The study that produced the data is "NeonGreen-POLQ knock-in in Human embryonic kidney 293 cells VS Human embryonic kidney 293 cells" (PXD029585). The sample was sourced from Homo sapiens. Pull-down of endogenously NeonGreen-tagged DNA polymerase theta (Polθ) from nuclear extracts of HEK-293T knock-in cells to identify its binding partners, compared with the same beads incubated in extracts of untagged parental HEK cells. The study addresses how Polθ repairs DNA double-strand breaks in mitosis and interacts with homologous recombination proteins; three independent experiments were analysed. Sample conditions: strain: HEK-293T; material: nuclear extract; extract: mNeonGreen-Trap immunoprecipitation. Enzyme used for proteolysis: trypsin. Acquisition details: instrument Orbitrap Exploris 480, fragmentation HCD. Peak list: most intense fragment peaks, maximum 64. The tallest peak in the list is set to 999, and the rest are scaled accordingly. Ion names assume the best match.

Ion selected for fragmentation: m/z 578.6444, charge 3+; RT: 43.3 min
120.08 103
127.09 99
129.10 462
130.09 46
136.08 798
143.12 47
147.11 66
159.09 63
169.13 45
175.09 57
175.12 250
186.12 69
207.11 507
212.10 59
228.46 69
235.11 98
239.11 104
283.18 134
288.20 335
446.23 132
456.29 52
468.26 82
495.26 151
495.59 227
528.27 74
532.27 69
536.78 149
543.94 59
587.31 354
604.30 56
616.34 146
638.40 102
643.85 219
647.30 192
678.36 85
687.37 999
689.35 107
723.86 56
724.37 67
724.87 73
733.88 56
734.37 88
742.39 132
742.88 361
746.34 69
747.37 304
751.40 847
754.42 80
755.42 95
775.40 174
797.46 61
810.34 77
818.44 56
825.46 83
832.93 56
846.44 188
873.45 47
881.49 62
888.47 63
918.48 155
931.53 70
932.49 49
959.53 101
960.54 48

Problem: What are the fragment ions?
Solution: 175.12 -> y1 +R | 288.20 -> y2 +L | 532.27 -> y4 +ED | 647.30 -> y5 +D | 775.40 -> y6 +K | 888.47 -> y7 +L | 747.37 -> b6 | 846.44 -> b7 +V | 959.53 -> b8 +L | 723.86 -> b12(2+) | 931.53 -> a8 | 136.08 -> Imm-Y

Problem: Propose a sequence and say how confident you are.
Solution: INRAYEVLKDEDLR
How sure: 99%